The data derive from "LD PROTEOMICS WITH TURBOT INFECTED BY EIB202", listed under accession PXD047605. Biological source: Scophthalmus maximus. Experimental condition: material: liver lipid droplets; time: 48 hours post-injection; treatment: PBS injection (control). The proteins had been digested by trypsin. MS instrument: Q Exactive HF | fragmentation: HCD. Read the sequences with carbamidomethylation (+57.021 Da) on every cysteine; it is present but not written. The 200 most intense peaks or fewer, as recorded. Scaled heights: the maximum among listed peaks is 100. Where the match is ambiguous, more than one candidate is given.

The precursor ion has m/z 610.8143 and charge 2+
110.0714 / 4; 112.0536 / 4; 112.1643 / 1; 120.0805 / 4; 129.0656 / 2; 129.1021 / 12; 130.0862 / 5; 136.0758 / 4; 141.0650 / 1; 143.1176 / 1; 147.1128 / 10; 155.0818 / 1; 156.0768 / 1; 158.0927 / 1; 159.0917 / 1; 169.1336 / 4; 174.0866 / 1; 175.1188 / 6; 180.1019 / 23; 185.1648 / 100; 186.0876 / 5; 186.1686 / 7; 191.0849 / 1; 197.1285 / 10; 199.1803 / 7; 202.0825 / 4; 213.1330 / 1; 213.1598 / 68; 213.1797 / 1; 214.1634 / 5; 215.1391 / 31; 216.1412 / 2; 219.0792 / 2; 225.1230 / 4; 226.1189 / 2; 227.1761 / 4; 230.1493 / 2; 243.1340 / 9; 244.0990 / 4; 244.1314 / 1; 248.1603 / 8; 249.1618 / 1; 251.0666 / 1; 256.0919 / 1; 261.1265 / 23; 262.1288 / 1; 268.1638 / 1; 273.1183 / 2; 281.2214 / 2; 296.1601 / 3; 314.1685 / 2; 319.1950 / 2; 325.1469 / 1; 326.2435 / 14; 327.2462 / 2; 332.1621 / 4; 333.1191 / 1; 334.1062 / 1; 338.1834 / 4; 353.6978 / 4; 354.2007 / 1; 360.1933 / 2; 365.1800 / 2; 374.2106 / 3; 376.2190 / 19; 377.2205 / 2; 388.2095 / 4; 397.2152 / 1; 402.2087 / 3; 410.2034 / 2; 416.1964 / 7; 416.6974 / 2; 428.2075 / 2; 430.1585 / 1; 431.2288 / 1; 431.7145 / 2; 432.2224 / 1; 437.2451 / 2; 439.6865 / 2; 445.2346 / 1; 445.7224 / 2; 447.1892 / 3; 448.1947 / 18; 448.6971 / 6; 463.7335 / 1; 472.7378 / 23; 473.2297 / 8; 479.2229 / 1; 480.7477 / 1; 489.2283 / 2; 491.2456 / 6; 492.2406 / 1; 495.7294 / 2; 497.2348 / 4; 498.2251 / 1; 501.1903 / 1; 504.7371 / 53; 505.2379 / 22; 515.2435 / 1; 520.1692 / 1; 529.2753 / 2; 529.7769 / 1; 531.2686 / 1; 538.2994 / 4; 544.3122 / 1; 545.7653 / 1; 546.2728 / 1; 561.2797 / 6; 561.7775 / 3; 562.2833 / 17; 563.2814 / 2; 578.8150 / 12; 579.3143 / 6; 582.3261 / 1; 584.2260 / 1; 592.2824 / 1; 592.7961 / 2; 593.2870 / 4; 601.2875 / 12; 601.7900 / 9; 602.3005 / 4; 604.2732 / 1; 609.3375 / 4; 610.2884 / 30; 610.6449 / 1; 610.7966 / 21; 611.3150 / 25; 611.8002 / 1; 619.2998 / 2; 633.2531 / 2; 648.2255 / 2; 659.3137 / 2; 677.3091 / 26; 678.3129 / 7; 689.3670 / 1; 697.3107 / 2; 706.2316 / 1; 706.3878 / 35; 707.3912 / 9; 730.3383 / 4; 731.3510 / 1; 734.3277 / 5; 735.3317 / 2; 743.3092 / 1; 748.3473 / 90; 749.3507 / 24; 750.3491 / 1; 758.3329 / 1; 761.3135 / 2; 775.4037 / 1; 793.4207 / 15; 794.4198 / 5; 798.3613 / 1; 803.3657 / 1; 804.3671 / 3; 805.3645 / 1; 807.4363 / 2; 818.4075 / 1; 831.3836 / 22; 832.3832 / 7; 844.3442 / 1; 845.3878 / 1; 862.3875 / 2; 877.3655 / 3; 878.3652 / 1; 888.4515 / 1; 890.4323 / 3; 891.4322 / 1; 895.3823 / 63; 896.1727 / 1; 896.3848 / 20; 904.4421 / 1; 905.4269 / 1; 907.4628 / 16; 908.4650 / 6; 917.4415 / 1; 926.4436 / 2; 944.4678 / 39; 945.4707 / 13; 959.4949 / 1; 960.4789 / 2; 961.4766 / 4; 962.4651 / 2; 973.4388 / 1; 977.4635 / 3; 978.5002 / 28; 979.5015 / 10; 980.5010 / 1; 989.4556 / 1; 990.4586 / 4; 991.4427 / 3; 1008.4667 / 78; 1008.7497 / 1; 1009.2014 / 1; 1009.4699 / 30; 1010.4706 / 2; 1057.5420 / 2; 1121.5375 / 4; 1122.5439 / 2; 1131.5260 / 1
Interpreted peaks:
129.0656	internal GA
129.1021	y1-H2O
130.0862	y1-NH3
147.1128	y1
185.1648	a2
186.1686	a2 isotope
191.0849	internal M(ox)A-CO
199.1803	internal IL-CO
213.1598	b2
214.1634	b2 isotope
219.0792	internal M(ox)A
227.1761	internal IL
230.1493	y2-H2O
248.1603	y2
249.1618	y2 isotope
261.1265	internal LM(ox)
262.1288	internal LM(ox) isotope
319.1950	y3
326.2435	b3
327.2462	b3 isotope
332.1621	internal LM(ox)A
334.1062	internal M(ox)AD
374.2106	internal ILM(ox)
376.2190	y4
377.2205	y4 isotope
416.1964	y9-CH4SO++
416.6974	y9-CH4SO++ isotope
439.6865	y9-NH3++
447.1892	internal LM(ox)AD
448.1947	y9++
448.6971	y9++ isotope
472.7378	y10-CH4SO++
491.2456	y5
495.7294	y10-H2O++
504.7371	y10++
505.2379	y10++ isotope
544.3122	b5
561.2797	y11++
561.7775	y11++ isotope
562.2833	y6
563.2814	y6 isotope
578.8150	prec-CH4SO++
579.3143	prec-CH4SO++ isotope
602.3005	prec-NH3++
677.3091	y7
678.3129	y7 isotope
730.3383	y8-H2O
748.3473	y8
749.3507	y8 isotope
750.3491	y8 2nd isotope
831.3836	y9-CH4SO
832.3832	y9-CH4SO isotope
877.3655	y9-H2O
878.3652	y9-H2O isotope
895.3823	y9
896.3848	y9 isotope
944.4678	y10-CH4SO
945.4707	y10-CH4SO isotope
990.4586	y10-H2O
991.4427	y10-NH3
1008.4667	y10
1009.4699	y10 isotope
1010.4706	y10 2nd isotope
Proposed sequence: VILM(ox)ADADGATK (firm, 99%)
Mods: oxidation on M4; Theoretical neutral mass: 1219.6118 Da; Mass error: +1.8 ppm; Order not shown by the fragments: none